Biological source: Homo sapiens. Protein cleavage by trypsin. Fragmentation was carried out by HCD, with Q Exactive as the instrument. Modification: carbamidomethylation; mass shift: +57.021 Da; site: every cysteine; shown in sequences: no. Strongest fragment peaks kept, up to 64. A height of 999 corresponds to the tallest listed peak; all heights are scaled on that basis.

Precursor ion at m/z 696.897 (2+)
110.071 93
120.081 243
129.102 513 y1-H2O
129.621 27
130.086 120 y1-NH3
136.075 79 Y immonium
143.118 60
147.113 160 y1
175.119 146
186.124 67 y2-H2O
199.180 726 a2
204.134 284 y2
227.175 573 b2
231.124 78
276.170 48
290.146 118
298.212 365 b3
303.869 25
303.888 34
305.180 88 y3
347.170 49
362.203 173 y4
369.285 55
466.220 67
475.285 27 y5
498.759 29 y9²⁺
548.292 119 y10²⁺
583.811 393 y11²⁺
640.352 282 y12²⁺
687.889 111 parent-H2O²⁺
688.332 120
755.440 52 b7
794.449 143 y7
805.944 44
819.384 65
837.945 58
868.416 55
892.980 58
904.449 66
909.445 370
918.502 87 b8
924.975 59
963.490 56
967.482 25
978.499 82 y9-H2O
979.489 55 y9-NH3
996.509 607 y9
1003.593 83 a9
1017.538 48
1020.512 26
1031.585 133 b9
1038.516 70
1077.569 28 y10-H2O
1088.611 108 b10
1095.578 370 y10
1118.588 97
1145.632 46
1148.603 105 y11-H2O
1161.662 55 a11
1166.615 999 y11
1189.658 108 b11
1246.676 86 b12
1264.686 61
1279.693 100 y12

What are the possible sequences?
LLAVSDRYLGTGK (very high)

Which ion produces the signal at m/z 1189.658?
The ion b11 gives the peak at m/z 1189.658; it corresponds to the first 11 residues (LLAVSDRYLGT), charge 1+.

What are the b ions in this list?
b2, b3, b7, b8, b9, b10, b11 and b12.

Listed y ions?
y1, y2, y3, y4, y5, y7, y9, y10, y11 and y12.